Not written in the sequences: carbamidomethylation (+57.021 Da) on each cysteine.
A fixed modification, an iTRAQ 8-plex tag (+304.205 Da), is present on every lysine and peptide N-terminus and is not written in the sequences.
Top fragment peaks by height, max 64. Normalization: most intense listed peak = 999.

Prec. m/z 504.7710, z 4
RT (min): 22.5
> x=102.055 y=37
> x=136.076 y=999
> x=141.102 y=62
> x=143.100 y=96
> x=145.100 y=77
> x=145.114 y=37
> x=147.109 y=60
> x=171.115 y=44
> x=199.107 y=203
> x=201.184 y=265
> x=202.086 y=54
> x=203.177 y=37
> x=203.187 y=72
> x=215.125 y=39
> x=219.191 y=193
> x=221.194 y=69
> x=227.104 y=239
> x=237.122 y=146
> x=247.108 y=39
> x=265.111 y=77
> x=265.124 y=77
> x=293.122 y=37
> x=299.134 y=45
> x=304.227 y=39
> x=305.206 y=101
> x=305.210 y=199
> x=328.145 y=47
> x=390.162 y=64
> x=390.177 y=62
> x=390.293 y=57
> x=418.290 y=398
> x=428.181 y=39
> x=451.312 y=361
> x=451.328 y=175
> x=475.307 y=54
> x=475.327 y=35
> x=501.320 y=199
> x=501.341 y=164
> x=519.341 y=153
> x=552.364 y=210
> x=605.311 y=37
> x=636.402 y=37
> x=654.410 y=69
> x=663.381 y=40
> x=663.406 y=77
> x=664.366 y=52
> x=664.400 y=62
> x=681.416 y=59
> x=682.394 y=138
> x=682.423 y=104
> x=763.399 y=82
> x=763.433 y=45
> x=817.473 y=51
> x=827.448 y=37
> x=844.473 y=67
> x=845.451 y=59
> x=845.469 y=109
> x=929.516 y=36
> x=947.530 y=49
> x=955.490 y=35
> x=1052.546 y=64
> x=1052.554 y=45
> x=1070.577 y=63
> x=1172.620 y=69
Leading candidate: LTYYTPEYETK
Estimated confidence: confident
Modified residues: only the fixed ones
Calculated mass: 2015.0713 Da
Mass error: -8.1 ppm
Intensity explained: 61%
Backbone bonds with an ion: 9 of 10
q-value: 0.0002
Residues the ladder does not order: P6-E7
Peaks accounted for: y1 at 451.312 | y2 at 552.364 | y3 at 681.416 | y4 at 844.473 | y6 at 1070.577 | b1 at 418.290 | b2 at 519.341 | b3 at 682.394 | b4 at 845.469 | b7 at 1172.620 | y3-18 at 663.406 | y3-17 at 664.366 | y5-18 at 955.490 | y6-18 at 1052.554 | b2-18 at 501.341 | b3-18 at 664.400 | b4-18 at 827.448 | a1 at 390.293 | a3 at 654.410 | a4 at 817.473 | int. TP-28 at 171.115 | int. TP at 199.107 | int. PE at 227.104 | int. TPE at 328.145 | int. PEY at 390.162 | int. TYY at 428.181 | immonium E at 102.055 | immonium Y at 136.076 | cleaved tag at 305.210

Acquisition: The analysed material came from Arachis hypogaea. Sample details: run type: fraction series; material: shell; extract: high-pH reversed-phase peptide fraction; itraq channels: mixed treatment conditions. Proteolytic enzyme: trypsin. Source instrument: TripleTOF 5600.